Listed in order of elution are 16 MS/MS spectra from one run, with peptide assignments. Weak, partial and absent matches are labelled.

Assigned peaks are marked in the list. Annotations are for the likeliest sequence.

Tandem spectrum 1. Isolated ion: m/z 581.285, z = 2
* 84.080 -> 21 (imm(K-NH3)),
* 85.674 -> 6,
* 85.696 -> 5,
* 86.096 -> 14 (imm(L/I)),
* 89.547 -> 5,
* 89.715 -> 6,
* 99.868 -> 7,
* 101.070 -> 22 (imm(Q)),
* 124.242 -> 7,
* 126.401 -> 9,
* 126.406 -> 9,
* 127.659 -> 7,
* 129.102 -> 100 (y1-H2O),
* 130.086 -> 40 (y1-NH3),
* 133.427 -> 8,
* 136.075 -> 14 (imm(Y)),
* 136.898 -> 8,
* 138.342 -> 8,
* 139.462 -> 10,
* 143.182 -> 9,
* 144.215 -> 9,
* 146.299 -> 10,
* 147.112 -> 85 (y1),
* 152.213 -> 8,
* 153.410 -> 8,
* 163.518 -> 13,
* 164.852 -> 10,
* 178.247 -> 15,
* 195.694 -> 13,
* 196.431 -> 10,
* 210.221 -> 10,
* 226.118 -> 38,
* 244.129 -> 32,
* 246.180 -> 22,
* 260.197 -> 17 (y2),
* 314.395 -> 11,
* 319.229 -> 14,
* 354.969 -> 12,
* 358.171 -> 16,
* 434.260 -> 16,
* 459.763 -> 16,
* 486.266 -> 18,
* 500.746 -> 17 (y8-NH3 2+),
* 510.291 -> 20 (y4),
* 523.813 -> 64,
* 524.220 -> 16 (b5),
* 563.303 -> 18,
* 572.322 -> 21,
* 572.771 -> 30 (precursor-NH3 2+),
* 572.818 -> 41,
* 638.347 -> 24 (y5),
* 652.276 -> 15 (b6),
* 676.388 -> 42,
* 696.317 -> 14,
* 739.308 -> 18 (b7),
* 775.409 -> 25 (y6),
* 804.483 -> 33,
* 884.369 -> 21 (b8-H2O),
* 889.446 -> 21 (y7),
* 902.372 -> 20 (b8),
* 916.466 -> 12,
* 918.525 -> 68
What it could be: {"GSQNHQSYLK": "high, 99%"}

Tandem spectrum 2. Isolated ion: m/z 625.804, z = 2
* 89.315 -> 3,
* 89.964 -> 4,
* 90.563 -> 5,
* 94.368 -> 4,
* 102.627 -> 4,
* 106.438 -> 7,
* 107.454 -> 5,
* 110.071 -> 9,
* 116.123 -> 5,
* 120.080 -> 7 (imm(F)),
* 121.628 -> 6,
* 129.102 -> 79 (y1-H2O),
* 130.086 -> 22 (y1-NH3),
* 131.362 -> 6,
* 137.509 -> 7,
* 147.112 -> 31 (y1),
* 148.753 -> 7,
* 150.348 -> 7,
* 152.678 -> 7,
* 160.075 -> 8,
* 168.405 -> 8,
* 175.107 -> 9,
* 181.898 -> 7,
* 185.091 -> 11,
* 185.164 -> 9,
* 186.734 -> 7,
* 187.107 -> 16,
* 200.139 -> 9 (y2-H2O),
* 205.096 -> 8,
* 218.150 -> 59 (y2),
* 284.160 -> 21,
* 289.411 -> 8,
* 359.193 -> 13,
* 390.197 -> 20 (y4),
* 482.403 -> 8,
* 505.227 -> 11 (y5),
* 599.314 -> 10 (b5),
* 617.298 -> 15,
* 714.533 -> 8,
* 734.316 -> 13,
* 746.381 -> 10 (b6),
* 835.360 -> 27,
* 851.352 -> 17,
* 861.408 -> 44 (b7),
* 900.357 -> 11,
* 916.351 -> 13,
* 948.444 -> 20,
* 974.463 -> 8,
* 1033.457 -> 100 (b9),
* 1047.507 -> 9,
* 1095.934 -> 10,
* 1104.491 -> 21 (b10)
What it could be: {"ARLEEFN(deam)GDAK": "high, 99%"}

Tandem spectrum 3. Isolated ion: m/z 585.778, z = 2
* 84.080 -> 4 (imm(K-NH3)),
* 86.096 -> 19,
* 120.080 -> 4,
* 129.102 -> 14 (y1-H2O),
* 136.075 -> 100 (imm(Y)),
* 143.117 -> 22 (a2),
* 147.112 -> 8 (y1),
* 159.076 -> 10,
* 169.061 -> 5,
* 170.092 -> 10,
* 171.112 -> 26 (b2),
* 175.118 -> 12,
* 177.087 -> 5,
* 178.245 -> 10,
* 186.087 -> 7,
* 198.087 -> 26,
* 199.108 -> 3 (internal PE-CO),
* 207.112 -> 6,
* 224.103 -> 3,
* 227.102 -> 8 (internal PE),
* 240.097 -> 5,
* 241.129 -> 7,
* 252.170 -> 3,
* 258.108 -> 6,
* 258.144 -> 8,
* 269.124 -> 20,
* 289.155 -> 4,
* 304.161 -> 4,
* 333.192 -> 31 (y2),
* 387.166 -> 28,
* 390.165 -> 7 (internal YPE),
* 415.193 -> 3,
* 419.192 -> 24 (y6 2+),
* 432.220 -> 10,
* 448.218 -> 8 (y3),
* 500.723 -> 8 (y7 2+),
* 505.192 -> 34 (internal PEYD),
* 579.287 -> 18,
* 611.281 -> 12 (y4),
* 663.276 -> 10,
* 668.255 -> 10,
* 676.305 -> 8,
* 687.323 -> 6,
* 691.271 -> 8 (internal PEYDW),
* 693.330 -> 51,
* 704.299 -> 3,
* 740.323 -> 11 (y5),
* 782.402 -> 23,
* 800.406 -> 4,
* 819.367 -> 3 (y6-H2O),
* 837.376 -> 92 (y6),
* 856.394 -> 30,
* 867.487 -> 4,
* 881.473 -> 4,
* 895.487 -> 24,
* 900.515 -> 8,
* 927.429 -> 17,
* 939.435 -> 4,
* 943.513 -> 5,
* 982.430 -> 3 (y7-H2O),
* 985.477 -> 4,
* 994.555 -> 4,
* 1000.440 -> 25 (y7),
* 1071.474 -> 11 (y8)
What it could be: {"VAYPEYDWK": "high, 99%"}

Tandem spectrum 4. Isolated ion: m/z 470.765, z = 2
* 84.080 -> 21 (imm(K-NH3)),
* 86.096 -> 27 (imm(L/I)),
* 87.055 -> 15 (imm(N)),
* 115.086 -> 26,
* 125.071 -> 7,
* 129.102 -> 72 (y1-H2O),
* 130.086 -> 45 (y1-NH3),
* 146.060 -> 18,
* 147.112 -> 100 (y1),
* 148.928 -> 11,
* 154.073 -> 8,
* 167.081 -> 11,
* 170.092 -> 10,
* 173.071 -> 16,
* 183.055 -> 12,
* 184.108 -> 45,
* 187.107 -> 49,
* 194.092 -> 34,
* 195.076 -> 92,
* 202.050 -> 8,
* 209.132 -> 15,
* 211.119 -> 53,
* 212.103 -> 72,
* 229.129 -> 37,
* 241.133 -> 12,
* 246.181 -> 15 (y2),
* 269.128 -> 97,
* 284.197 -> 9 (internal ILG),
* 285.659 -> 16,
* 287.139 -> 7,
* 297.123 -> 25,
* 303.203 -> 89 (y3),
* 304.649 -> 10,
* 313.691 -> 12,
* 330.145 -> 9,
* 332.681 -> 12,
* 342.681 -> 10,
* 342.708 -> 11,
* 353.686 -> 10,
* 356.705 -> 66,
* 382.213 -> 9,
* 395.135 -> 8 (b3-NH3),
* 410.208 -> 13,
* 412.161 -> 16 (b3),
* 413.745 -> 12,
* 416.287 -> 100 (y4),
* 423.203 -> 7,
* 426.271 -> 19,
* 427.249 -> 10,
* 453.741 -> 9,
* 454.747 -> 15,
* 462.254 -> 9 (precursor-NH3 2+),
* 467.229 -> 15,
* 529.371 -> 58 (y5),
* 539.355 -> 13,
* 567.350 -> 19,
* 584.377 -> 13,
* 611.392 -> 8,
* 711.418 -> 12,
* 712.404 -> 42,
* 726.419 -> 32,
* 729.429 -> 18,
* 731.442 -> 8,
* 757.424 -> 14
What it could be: {"WE(-h2o)NILGVK": "medium, 80%"}

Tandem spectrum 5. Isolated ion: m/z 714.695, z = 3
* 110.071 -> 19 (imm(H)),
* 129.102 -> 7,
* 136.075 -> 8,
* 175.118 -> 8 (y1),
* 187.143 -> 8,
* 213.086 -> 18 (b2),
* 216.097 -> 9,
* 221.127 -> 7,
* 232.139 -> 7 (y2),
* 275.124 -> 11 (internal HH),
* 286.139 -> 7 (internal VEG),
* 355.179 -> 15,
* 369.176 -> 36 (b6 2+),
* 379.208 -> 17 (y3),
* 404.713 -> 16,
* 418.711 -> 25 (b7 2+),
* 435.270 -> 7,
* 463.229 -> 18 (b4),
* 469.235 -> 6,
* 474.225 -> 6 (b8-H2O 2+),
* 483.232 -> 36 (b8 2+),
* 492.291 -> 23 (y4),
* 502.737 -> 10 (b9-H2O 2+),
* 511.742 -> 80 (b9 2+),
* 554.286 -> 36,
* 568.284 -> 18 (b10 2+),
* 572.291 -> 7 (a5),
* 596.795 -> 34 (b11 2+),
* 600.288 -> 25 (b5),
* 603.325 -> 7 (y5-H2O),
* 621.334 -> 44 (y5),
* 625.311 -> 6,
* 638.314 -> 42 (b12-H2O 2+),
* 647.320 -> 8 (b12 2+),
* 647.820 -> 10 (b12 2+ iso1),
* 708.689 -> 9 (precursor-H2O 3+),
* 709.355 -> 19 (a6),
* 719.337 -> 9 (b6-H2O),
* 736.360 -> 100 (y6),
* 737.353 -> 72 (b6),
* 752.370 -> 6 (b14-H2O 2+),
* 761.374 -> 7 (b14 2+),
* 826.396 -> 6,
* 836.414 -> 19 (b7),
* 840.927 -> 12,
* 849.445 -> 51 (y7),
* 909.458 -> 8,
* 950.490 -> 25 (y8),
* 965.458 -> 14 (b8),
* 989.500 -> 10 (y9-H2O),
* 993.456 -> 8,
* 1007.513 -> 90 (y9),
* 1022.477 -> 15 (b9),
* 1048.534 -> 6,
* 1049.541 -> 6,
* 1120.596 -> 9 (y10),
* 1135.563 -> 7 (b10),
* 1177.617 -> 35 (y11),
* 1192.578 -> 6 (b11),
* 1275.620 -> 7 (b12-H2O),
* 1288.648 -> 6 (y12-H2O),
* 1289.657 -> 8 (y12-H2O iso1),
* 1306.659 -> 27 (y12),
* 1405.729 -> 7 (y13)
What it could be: {"(+26)-EGIHHHVEGLGTIDEIFGR": "fairly high, 90%"}

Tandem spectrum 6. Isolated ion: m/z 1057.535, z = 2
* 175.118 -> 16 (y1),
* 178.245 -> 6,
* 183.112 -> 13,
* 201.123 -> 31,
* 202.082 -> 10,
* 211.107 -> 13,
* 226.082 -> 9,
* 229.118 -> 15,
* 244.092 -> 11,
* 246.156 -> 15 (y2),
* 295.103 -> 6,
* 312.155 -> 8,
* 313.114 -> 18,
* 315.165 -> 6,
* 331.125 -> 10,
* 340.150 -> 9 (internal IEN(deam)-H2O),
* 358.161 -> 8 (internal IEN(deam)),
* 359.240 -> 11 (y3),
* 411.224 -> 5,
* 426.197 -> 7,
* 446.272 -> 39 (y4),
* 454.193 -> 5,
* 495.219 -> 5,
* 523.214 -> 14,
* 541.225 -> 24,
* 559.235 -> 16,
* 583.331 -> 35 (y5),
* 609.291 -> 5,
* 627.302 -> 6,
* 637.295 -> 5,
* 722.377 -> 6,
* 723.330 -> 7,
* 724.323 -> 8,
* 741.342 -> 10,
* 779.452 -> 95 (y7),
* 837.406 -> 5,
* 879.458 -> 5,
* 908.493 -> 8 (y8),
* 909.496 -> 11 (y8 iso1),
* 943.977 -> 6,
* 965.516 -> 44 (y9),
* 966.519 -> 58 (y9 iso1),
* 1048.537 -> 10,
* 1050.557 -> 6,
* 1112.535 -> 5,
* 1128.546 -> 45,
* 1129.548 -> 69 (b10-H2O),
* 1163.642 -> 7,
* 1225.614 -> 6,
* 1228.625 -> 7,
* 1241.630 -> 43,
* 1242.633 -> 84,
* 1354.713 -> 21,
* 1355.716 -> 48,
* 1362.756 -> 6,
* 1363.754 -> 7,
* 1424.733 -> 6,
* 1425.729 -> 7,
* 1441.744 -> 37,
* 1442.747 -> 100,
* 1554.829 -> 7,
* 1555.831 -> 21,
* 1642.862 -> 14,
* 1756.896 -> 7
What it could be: {"EIEN(deam)SLSLLM(ox)GEPVHSIAR with an M+2 precursor": "fairly high, 90%"}

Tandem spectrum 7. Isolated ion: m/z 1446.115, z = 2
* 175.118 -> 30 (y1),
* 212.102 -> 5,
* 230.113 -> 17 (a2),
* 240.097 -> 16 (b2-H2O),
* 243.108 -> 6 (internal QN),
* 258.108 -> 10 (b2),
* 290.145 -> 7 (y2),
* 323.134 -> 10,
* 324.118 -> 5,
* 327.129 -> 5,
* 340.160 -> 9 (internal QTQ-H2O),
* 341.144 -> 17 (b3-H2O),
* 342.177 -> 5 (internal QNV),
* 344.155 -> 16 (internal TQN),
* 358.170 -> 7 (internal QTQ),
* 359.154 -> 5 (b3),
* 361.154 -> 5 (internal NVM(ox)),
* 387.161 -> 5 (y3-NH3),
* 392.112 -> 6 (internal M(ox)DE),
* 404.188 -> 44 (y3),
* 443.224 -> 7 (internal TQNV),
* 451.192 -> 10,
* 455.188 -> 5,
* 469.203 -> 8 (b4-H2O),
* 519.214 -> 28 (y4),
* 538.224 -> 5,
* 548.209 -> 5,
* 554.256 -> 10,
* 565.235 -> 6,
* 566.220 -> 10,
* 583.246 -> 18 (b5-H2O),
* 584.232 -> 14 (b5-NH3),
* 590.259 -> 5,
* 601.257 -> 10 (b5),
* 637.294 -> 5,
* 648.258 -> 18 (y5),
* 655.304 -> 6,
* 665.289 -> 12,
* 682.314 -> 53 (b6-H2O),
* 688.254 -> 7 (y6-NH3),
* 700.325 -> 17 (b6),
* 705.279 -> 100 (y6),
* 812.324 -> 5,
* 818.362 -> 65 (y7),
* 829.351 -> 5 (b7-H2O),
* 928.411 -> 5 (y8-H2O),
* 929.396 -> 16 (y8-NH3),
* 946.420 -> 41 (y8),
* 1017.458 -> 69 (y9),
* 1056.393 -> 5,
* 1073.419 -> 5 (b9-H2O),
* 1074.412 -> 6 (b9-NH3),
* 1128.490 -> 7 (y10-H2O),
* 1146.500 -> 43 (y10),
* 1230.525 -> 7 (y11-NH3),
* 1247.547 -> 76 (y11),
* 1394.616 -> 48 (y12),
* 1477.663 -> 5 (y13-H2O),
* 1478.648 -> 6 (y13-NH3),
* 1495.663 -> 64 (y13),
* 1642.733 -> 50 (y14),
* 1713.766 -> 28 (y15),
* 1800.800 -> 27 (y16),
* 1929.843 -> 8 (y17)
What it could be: {"EQTQNVM(ox)DESAFTFTEAQLGEDNDR": "high, 99%"}

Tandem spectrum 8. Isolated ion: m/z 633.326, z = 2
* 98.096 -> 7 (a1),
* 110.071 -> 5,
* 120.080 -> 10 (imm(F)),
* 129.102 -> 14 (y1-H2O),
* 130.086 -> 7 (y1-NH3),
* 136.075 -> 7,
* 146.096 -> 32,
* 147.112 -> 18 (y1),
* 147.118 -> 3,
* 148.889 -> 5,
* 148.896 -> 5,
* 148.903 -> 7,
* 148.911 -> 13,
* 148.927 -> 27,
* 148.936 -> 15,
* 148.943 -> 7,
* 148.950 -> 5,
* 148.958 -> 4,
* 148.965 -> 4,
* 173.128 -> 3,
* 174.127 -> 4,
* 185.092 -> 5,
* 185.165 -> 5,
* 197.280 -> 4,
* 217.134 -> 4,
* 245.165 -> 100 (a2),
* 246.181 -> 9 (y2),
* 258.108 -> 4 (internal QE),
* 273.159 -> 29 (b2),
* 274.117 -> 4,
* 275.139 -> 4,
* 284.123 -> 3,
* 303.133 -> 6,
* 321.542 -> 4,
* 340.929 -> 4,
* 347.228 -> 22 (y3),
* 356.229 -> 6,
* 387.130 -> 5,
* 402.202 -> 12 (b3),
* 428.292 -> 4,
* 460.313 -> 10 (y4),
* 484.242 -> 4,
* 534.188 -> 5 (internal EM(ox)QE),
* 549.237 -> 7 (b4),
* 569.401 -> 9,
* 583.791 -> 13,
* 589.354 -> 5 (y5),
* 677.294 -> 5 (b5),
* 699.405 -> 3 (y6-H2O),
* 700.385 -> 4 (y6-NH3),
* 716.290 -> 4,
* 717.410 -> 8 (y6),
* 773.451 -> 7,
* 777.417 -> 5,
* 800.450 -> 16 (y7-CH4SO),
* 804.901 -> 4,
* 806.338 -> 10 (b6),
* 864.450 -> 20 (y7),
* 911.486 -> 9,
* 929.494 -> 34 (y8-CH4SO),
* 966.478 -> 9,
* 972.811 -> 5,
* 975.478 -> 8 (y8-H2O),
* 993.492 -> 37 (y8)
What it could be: {"(+26)-VFEM(ox)QEITVK": "medium, 65%"}

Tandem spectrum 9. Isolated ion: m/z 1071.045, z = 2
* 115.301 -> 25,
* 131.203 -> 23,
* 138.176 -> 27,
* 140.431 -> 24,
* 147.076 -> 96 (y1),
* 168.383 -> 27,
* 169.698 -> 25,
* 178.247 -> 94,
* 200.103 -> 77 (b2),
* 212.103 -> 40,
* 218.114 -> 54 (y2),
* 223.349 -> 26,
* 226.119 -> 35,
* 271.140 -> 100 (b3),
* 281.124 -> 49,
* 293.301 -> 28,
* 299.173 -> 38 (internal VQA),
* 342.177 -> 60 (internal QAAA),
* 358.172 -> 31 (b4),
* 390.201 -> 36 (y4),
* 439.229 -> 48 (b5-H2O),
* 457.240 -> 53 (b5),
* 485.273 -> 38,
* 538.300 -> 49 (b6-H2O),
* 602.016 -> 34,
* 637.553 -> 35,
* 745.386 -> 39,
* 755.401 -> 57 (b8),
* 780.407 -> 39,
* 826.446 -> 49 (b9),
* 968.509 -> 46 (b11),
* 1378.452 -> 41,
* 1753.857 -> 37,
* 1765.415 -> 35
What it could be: {"AQASVVQAAAALNSAQAQAATAQ": "fairly high, 90%"}

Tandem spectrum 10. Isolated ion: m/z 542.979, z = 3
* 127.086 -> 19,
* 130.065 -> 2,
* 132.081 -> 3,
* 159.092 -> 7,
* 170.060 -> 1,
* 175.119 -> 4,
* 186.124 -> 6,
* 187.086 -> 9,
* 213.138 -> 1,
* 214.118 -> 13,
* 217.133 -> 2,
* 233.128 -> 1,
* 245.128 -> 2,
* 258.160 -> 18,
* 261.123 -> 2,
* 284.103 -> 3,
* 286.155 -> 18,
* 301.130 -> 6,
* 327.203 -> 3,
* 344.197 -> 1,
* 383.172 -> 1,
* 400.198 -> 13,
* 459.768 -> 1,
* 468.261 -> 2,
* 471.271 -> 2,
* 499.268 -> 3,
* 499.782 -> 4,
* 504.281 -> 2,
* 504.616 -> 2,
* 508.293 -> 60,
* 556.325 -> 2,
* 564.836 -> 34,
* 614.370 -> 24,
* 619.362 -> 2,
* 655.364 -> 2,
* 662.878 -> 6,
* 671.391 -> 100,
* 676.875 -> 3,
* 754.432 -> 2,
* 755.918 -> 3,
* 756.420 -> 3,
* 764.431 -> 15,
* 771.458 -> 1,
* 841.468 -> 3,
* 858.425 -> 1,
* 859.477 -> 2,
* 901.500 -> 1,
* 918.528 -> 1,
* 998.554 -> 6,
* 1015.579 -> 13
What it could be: unknown

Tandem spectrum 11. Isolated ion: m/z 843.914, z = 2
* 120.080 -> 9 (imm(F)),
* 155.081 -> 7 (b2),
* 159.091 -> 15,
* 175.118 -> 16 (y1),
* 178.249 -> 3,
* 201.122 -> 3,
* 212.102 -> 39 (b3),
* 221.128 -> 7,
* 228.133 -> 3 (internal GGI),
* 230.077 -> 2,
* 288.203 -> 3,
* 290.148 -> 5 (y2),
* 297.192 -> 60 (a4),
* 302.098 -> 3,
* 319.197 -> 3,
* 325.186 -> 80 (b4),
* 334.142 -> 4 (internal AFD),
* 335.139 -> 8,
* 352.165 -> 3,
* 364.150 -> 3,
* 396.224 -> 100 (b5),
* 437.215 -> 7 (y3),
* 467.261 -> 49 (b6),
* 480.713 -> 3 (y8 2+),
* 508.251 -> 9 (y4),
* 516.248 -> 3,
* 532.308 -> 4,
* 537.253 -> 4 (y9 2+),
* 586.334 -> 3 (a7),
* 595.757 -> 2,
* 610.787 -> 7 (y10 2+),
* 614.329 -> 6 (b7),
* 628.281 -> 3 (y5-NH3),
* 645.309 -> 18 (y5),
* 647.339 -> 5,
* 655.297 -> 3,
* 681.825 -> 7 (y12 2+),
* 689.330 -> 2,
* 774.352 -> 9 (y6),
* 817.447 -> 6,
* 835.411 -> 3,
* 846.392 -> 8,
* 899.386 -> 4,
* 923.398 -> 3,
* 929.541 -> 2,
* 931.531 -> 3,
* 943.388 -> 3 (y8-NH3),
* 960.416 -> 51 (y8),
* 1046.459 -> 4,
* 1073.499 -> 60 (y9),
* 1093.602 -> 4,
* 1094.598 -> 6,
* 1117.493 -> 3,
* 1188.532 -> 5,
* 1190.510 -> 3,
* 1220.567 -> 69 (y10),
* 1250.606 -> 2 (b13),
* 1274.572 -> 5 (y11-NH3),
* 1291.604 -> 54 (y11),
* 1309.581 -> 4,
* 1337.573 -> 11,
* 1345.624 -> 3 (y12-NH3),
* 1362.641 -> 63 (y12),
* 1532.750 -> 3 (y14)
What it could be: {"(+26)-AGGIAAFIDAEHAFDR": "fairly high, 90%"}

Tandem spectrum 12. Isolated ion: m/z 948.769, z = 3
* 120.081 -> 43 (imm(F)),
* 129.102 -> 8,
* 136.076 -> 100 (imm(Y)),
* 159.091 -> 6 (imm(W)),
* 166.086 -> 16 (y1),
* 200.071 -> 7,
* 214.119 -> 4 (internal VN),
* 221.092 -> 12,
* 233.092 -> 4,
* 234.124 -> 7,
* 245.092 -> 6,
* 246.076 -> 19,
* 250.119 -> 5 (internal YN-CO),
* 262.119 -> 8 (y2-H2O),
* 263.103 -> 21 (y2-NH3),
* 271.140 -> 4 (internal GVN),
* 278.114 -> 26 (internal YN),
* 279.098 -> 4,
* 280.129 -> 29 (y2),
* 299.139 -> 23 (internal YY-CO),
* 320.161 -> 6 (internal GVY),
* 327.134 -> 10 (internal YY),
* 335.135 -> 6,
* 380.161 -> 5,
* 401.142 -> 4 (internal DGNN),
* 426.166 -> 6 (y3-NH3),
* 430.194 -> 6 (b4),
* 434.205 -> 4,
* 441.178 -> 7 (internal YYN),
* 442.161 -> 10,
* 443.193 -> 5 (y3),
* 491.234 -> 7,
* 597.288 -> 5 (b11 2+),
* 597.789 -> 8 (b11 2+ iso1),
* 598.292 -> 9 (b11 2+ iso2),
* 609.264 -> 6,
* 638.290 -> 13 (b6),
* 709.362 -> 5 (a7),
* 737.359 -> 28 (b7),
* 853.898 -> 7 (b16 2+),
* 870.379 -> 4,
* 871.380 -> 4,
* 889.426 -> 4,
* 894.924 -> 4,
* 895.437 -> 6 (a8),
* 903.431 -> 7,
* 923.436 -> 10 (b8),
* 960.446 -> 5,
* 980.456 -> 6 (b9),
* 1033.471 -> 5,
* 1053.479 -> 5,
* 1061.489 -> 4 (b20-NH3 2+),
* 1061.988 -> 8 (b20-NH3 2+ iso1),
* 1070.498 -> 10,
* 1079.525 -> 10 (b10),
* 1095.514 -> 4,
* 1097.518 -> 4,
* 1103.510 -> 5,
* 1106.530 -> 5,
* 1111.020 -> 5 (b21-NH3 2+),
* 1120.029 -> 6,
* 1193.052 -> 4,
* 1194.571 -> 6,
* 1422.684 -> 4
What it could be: {"ADKDAHVWGVNLDGNNIN(deam)FGVYYNF with an M+1 precursor": "medium, 70%", "ADKDAHVWGVNLDGNNINFGVYYNF with an M+2 precursor": "very low, 5%"}
The extra dalton could be deamidation or an isotope peak.

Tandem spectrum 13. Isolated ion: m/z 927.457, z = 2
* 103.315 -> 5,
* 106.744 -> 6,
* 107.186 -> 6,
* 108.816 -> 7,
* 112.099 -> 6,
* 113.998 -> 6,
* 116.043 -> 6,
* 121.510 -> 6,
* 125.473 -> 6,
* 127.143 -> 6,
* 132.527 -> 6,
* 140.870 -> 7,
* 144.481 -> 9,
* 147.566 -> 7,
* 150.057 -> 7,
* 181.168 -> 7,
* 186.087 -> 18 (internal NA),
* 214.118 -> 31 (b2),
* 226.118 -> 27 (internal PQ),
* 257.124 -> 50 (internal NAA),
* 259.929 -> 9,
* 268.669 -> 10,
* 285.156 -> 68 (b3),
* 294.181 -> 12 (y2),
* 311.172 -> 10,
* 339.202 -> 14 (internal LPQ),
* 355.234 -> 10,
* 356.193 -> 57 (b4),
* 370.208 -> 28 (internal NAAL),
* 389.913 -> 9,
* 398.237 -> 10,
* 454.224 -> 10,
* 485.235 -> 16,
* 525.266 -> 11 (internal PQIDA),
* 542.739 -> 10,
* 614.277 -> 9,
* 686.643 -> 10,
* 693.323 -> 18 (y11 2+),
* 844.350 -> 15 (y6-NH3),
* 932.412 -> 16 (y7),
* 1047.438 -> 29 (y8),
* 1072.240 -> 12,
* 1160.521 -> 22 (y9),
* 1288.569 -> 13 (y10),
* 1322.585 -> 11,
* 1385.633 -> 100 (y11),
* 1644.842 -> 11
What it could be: {"VNAALPQIDAW(diox)YDAFK": "medium, 80%"}

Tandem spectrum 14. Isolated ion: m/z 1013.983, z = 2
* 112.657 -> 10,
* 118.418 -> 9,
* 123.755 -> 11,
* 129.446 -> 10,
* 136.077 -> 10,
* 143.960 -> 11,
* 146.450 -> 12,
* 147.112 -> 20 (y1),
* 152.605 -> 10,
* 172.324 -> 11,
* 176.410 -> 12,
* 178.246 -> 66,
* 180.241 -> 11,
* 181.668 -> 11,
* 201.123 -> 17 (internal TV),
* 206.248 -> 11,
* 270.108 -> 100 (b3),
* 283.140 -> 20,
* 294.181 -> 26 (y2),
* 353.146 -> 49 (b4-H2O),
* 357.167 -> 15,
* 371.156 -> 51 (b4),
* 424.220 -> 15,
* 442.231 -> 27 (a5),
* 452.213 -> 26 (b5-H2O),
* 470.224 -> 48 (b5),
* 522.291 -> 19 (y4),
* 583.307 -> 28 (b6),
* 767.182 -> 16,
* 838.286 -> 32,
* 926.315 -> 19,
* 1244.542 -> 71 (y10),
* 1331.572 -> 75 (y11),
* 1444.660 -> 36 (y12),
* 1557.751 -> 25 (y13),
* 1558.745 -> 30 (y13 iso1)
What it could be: {"PGDTVLLSPC(cam)C(cam)ASFDLFK": "high, 99%"}

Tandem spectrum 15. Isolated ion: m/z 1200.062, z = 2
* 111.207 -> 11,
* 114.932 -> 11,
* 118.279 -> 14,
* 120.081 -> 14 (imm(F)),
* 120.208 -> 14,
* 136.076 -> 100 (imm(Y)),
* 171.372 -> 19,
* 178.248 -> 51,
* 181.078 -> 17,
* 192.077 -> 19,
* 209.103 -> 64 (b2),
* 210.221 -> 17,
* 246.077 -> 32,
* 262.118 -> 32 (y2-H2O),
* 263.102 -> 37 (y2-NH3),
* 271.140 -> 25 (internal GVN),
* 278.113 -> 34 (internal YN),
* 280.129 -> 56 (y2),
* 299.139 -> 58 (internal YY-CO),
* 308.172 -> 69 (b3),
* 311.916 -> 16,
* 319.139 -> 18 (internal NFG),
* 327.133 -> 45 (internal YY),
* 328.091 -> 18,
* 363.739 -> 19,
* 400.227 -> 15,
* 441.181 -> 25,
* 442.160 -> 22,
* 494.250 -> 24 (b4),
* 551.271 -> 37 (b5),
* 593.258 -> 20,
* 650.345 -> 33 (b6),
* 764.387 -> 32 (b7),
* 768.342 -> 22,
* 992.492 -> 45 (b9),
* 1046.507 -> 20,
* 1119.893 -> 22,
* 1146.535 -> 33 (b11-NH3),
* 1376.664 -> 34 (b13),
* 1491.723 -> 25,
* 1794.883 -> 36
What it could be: {"AHVWGVNLDGNNVNFGVYYNF": "fairly high, 90%"}

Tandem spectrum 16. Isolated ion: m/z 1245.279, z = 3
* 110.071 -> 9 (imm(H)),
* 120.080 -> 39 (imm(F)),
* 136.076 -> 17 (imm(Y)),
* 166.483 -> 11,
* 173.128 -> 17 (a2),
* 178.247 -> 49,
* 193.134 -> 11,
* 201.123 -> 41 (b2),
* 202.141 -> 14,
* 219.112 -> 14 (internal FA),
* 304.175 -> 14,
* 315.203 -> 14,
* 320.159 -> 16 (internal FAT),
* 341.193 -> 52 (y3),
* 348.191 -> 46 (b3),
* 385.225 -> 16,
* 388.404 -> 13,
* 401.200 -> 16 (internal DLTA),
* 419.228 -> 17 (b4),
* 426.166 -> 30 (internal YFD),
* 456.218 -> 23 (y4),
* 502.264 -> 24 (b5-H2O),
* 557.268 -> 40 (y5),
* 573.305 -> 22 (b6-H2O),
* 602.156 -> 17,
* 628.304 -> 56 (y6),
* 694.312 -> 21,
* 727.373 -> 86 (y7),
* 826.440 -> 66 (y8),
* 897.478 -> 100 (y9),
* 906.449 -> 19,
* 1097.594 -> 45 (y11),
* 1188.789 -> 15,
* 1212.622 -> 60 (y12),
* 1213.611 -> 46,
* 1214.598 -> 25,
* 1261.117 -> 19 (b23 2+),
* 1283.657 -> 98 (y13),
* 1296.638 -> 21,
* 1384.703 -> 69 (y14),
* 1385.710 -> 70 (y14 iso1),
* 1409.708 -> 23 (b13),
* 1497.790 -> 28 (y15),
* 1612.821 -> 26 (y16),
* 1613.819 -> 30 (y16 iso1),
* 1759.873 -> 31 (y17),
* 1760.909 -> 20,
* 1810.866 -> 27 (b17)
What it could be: {"SLFATAQDELHPVMNGVYFDLTADSLAVVATDGHK with an M+1 precursor": "fairly high, 85%", "SLFATAQDELHPVMN(deam)GVYFDLTADSLAVVATDGHK": "very low, 15%"}
The extra dalton could be deamidation or an isotope peak.

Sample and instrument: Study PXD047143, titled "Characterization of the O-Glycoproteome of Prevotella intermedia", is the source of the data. organism=Prevotella intermedia ATCC 25611 = DSM 20706. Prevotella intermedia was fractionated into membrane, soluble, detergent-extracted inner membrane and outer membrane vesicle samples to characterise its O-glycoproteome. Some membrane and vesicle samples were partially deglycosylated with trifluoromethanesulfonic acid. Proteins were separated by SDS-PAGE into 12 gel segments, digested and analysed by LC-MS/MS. Recorded for this sample: strain: ATCC 25611. Cleaved with trypsin. The mass spectrometer was Orbitrap Fusion Lumos.